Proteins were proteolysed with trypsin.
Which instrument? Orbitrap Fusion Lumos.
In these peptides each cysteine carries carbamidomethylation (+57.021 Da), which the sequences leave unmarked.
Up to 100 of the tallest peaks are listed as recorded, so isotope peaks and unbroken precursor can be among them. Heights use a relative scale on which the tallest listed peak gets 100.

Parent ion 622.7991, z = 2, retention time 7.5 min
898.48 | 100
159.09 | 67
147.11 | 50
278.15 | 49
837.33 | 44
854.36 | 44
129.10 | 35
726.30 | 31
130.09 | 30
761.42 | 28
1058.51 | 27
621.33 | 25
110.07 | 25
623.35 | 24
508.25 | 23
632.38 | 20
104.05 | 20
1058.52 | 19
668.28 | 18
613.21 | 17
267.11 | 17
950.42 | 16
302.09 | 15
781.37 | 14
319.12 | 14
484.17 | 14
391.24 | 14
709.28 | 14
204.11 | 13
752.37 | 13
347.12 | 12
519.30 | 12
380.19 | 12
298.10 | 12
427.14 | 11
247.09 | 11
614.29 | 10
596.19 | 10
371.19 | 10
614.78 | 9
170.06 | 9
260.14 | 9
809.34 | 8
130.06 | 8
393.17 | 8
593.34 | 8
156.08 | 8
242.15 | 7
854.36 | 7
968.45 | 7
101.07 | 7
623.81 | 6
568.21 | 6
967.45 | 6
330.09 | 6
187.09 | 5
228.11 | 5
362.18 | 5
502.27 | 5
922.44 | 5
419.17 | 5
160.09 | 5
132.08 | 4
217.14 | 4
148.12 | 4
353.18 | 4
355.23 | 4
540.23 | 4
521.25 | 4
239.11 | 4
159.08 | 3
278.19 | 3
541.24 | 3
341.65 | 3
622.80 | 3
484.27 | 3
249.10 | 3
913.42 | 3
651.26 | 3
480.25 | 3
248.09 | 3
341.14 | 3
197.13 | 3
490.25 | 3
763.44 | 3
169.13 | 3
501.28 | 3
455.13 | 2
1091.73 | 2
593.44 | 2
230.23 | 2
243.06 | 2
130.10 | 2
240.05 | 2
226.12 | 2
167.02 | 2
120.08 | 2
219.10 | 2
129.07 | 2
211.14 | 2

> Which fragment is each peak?
898.48 y7, 159.09 imm(W), 147.11 y1, 278.15 y2, 837.33 b6-NH3, 129.10 y1-H2O, 726.30 b5, 130.09 y1-NH3, 761.42 y6, 1058.51 y8, 110.07 imm(H), 508.25 internal HEIQ, 632.38 y5, 104.05 imm(M), 613.21 b4, 267.11 internal HE, 950.42 b7-NH3, 319.12 a2, 484.17 b3, 391.24 y3, 347.12 b2, 519.30 y4, 380.19 internal HEI, 298.10 internal CH, 427.14 internal CHE, 614.29 precursor-NH3^2, 371.19 internal EIQ, 260.14 y2-H2O, 242.15 internal IQ, 854.36 b6, 101.07 imm(Q), 967.45 b7, 362.18 internal HEI-H2O, 502.27 y4-NH3, 419.17 b6-NH3^2, 160.09 imm(W)+i, 148.12 y1+i, 353.18 internal EIQ-H2O, 355.23 internal IQI, 521.25 y8-NH3^2, 239.11 internal HE-CO, 541.24 b8-NH3^2, 622.80 precursor^2, 249.10 internal HE-H2O, 130.10 y1-H2O+i

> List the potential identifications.
WCHEIQIMK
Reliability: almost certain